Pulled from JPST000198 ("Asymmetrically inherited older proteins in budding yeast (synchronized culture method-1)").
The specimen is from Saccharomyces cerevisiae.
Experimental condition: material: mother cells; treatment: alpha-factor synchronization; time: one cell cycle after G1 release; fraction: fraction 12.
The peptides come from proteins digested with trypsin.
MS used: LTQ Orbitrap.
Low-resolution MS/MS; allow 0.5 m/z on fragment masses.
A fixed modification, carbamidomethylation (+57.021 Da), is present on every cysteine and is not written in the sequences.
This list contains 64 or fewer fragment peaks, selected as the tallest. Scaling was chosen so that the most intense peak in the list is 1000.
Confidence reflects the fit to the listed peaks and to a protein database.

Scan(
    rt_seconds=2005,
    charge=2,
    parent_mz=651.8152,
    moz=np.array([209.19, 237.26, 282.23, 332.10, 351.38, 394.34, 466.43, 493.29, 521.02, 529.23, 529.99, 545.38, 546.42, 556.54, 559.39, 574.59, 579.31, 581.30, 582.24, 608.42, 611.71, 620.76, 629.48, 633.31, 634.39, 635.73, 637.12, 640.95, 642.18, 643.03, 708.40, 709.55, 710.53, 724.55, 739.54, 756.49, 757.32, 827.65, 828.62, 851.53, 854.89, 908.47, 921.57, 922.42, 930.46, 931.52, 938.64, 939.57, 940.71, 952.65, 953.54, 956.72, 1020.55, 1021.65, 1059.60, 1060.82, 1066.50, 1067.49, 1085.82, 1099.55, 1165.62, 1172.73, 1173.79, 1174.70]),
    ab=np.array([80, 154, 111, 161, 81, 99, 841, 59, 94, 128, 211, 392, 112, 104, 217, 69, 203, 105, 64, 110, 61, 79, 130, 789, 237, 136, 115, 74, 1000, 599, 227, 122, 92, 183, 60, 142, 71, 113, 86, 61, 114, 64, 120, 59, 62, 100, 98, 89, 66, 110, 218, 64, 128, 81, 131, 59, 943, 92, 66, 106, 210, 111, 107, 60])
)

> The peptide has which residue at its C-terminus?
It is lysine (K).

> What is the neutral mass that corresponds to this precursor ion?
Taking the proton mass 1.00728 off the m/z and then multiplying by 2 gives 1301.616 Da.

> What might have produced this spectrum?
#1 HVLNDCNVFGK (0.99)

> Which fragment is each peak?
209.19 = a2; 237.26 = b2; 351.38 = y3; 574.59 = y10-H2O^2; 579.31 = b5; 724.55 = y6; 739.54 = b6; 952.65 = b8; 953.54 = y8; 1066.50 = y9; 1067.49 = y9+i; 1099.55 = b9; 1165.62 = y10

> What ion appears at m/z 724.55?
The ion at m/z 724.55 is y6, corresponding to the last 6 residues (CNVFGK), charge 1+.

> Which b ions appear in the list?
b2, b5, b6, b8 and b9.

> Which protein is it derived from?
Peptidyl-prolyl isomerase CWC27 (CWC27, Q02770), residues 109 to 119.